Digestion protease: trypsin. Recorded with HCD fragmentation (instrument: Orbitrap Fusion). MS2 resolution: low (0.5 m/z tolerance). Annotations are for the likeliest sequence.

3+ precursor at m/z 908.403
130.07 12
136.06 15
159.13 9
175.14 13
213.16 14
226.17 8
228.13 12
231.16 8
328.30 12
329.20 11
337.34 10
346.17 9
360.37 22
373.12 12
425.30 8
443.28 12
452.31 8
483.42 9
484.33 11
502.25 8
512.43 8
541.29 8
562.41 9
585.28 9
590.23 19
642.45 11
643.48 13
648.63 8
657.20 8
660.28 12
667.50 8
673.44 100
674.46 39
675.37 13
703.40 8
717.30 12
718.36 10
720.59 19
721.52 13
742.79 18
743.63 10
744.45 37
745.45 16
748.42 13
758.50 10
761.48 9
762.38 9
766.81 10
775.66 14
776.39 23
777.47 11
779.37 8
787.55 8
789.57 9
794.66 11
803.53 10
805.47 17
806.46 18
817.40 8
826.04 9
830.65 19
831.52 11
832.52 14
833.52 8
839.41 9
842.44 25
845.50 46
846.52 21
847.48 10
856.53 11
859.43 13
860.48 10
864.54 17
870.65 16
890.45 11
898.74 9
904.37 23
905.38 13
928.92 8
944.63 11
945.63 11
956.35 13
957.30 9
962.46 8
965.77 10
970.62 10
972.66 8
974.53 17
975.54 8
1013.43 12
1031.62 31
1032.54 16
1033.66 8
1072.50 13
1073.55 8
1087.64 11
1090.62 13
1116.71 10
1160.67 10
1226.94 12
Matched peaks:
y_1 +R 175.14
y_6 673.44
y_6 2+ 337.34
y_7 +A 744.45
y_8 +T 845.50
y_9 +E 974.53
y_10 +G 1031.62
y_11 +E 1160.67
y_16 2+ 817.40
b_2 +DD 231.16
b_4 +PD 443.28
b_5 +F 590.23
b_6 +W 776.39
b_7 +Q 904.37
b_2-H2O 213.16
b_9-H2O 1072.50
imm. W 159.13
y_6 M+1 674.46
y_7 M+1 745.45
b_6 M+1 777.47
y_8 M+1 846.52
b_7 M+1 905.38
y_9 M+1 975.54
y_10 M+1 1032.54
b_9-H2O M+1 1073.55
Top hit: DDPDFWQSVTGSVEEGETAPQAAMR
Match probability: 0.99
Alternative assignments: none in contention
Modified residues: none
Formula: C115H171N31O44S
Calculated mass: 2722.1817 Da
Share of listed intensity explained: 38%
Backbone bonds with an ion: 13 of 24
Residues the ladder does not order: P3-D4, S8-V9, T10-E14, P20-M24